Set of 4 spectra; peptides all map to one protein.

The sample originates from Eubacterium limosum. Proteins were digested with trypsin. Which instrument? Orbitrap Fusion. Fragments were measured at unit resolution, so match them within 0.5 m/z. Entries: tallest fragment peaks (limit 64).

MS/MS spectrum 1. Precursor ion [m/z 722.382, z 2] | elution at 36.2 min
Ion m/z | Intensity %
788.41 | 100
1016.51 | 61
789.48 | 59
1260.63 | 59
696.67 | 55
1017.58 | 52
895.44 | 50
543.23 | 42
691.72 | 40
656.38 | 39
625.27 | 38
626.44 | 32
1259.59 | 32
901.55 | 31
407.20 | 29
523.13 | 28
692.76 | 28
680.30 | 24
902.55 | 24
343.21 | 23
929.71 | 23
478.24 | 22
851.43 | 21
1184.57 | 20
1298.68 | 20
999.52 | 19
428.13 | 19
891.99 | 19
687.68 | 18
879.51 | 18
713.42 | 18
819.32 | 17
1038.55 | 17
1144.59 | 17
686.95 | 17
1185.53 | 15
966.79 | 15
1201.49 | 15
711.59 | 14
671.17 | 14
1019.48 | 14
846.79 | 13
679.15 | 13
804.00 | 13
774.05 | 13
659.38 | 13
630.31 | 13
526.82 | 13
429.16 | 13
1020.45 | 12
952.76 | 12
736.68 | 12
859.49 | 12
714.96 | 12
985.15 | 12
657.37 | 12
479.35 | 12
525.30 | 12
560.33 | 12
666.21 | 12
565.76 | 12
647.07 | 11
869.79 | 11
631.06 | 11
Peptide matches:
1) LADQDIYFAFIK	99%
Peaks accounted for: y3 at 407.20; b4 at 428.13; y4 at 478.24; b5-H2O at 525.30; b5 at 543.23; y5 at 625.27; y10^2 at 630.31; b6 at 656.38; b6+i at 657.37; p-H2O^2 at 713.42; y6 at 788.41; y6+i at 789.48; b7 at 819.32; y7 at 901.55; y8-NH3 at 999.52; y8 at 1016.51; b9-H2O at 1019.48; y9 at 1144.59; b10 at 1184.57; b10+i at 1185.53; y10 at 1259.59

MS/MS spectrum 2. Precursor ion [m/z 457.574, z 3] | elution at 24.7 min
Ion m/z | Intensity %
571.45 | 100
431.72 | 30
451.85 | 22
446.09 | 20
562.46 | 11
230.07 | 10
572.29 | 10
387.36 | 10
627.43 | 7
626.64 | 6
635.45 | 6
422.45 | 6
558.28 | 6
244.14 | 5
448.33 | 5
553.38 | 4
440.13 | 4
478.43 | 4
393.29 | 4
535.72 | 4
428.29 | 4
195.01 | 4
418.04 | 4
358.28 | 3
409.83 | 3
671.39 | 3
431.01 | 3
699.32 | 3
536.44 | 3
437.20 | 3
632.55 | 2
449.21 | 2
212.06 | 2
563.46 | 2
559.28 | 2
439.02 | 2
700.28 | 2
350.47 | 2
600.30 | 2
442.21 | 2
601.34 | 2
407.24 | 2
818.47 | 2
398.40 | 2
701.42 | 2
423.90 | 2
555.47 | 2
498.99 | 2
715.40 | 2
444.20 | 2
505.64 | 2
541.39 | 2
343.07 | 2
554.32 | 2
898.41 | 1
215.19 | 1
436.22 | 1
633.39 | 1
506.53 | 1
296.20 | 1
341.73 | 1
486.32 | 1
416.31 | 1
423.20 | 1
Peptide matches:
1) TQADHFINTVPK	99%
Peaks accounted for: b2-H2O at 212.06; b2 at 230.07; y2 at 244.14; y7^2 at 409.83; p-H2O^3 at 451.85; y8^2 at 478.43; y9^2 at 535.72; b5 at 553.38; b5+i at 554.32; y5 at 558.28; y5+i at 559.28; y10-H2O^2 at 562.46; y10^2 at 571.45; y11^2 at 635.45; y6 at 671.39

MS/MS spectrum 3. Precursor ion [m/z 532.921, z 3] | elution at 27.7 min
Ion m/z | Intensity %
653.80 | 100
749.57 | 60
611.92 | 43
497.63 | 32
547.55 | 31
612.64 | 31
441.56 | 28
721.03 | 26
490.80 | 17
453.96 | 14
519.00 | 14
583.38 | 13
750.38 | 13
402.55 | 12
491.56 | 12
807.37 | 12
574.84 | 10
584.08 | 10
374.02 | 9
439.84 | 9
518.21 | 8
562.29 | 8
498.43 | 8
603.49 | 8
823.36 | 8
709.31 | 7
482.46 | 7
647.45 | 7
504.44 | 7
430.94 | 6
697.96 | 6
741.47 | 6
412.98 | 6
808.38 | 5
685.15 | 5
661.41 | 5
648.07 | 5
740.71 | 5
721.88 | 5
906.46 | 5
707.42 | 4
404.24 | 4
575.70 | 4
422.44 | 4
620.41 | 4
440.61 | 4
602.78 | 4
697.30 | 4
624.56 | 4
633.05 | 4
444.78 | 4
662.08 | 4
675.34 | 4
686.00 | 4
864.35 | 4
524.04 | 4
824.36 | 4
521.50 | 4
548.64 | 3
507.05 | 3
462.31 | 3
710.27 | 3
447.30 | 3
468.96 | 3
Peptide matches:
1) VGAYHFVNFDQDGK	99%
Peaks accounted for: y4 at 447.30; b9^2 at 518.21; y5 at 562.29; b6 at 675.34; y6 at 709.31; y6+i at 710.27; y12^2 at 721.03; y13^2 at 749.57; y7 at 823.36; y7+i at 824.36

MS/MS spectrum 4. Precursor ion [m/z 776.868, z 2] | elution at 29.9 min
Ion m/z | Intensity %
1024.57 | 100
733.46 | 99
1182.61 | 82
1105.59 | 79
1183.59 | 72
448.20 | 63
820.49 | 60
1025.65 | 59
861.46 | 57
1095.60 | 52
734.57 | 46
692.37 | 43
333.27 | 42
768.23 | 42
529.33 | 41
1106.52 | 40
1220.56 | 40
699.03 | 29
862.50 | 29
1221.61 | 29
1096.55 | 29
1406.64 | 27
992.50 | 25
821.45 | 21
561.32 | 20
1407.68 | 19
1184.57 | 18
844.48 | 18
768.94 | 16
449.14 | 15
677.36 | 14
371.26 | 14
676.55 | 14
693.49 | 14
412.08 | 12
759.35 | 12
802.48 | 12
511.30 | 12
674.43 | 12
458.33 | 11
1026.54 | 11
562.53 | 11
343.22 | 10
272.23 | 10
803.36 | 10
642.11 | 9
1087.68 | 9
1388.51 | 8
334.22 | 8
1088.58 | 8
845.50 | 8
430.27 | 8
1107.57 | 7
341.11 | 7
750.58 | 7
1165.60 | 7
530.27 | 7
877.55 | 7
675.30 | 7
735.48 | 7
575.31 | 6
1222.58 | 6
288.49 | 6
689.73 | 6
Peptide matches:
1) GVDVSAYQGDIDWK	99%
Peaks accounted for: b3 at 272.23; y2 at 333.27; a4 at 343.22; b4 at 371.26; y3 at 448.20; y3+i at 449.14; b5 at 458.33; b6-H2O at 511.30; b6 at 529.33; b6+i at 530.27; y4 at 561.32; b7-H2O at 674.43; b7-H2O+i at 675.30; y5 at 676.55; b7 at 692.37; b7+i at 693.49; y12^2 at 699.03; y6 at 733.46; y6+i at 734.57; p-H2O^2 at 768.23; b8-H2O at 802.48; b8 at 820.49; b8+i at 821.45; y7-NH3 at 844.48; y7-NH3+i at 845.50; y7 at 861.46; y7+i at 862.50; b9 at 877.55; b10 at 992.50; y8 at 1024.57; y8+i at 1025.65; y9 at 1095.60; y9+i at 1096.55; b11 at 1105.59; b11+i at 1106.52; y10-NH3 at 1165.60; y10 at 1182.61; y10+i at 1183.59; b12 at 1220.56; b12+i at 1221.61; b13 at 1406.64; b13+i at 1407.68

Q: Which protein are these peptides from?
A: GH25 family lysozyme (B2M23_15480, A0AAC9QWC0).

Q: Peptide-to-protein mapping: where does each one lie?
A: GVDVSAYQGDIDWK (46-59), LADQDIYFAFIK (61-72), VGAYHFVNFDQDGK (98-111), TQADHFINTVPK (112-123).

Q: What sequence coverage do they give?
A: The protein has 247 residues and they cover 52 of them (21%).